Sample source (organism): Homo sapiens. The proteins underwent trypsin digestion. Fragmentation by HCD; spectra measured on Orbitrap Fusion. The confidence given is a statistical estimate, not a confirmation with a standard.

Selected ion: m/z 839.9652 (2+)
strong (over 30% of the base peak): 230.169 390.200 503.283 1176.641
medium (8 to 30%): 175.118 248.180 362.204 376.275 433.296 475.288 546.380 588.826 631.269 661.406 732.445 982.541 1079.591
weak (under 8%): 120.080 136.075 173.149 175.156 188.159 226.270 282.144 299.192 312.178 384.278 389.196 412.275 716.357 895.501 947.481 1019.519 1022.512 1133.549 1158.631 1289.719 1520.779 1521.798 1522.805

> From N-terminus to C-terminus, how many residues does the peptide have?
Residue count: 11.

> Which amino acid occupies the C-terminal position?
It is lysine (K).

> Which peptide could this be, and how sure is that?
1. [TMT6plex]-C[Carbamidomethyl]IPPSYADLGK[TMT6plex] - firm, 99%

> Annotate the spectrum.
* 136.075 = Y immonium
* 230.169 = intact tag
* 282.144 = int PPS
* 362.204 = a1
* 376.275 = y1
* 390.200 = b1
* 433.296 = y2
* 475.288 = a2
* 503.283 = b2
* 546.380 = y3
* 588.826 = y9^2
* 631.269 = int PPSYAD
* 661.406 = y4
* 732.445 = y5
* 895.501 = y6
* 947.481 = b6
* 982.541 = y7
* 1079.591 = y8
* 1133.549 = b8
* 1158.631 = y9-18
* 1176.641 = y9
* 1289.719 = y10

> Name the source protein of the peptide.
Non-selective voltage-gated ion channel VDAC2 (VDAC2, P45880), residues 13 to 23.

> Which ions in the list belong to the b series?
b1, b2, b6 and b8.

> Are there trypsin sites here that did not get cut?
None were missed.

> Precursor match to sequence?
With a calculated m/z of 839.9656, the error comes to -0.4 ppm.